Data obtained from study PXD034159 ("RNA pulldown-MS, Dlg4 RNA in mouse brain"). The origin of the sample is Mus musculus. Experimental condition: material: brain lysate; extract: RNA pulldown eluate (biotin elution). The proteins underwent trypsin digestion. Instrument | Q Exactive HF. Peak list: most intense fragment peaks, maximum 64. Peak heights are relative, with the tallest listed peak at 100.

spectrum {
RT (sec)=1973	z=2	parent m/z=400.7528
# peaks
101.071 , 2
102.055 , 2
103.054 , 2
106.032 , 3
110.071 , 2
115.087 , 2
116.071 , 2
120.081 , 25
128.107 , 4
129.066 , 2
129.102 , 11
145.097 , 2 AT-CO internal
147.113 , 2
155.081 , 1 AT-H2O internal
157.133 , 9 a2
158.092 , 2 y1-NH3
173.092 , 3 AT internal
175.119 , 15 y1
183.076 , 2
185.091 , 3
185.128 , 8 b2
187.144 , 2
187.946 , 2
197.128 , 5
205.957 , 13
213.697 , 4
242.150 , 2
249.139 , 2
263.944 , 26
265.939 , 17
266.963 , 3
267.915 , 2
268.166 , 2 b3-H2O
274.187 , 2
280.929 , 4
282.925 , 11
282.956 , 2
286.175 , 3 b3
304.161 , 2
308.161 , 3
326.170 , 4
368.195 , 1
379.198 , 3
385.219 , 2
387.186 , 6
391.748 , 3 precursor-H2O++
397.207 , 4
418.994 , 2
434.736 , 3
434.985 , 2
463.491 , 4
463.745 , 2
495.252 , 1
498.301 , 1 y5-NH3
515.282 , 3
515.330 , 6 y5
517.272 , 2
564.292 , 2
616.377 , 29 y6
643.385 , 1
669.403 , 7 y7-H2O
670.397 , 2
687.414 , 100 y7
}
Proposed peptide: IATGGLLR [70%]; alternatively LTALQVR [25%]
Measured neutral mass: 799.491 Da